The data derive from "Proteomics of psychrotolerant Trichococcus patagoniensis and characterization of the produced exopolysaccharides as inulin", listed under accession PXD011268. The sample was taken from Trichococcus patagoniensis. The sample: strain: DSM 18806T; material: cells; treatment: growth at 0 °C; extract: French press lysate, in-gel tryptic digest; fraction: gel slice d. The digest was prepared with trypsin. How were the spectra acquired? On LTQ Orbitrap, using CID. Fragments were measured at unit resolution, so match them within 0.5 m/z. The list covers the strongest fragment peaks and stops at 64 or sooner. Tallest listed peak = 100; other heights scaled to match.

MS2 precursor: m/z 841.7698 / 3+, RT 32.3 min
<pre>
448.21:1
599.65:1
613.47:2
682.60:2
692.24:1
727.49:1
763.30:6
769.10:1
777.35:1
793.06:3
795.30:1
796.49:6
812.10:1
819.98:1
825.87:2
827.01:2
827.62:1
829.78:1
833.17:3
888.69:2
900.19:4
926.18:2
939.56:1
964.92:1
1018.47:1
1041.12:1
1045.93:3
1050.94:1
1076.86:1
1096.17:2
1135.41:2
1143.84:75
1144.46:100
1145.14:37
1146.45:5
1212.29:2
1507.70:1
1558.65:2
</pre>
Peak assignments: y18^2 = 1045.93, y20^2 = 1144.46
Top hit: HVPVYIQEDMVGHKLGEFAPTR (prob. 0.90)
PTMs: none | Precursor mass error: +5.4 ppm | Explained intensity: 37% | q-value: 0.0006 | From protein: Small ribosomal subunit protein uS19 (rpsS, A0A2T5IP91) | Position in protein: 57-78 | Protein's organism: Trichococcus patagoniensis | Measured neutral mass: 2522.288 Da | Stretches of unproven order: H1-V2, P3-V4, Y5-R22